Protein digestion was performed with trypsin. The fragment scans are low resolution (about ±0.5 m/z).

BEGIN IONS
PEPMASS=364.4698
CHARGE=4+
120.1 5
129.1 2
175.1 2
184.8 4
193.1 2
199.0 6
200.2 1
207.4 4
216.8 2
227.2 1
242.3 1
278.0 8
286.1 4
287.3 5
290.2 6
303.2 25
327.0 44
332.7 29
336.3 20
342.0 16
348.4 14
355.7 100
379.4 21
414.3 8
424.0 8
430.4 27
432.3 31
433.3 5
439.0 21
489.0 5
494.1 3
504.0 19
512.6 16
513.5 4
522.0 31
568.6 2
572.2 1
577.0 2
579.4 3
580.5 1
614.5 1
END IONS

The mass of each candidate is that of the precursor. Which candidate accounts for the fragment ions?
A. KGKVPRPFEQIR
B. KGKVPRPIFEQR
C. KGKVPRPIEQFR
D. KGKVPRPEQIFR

Option: B; peptide: KGKVPRPIFEQR. The counts of b and y ions that match are 5 for A, 14 for B, 9 for C and 5 for D.

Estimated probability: 98%
Labelled peaks: [(303.2, "y2"), (432.3, "y3"), (216.8, "y3^2"), (579.4, "y4"), (290.2, "y4^2"), (522.0, "y8^2"), (348.4, "y8^3"), (207.4, "b4^2"), (439.0, "b8^2"), (512.6, "b9^2"), (342.0, "b9^3"), (414.3, "y3-H2O"), (120.1, "F immonium"), (433.3, "y3+i"), (580.5, "y4+i")]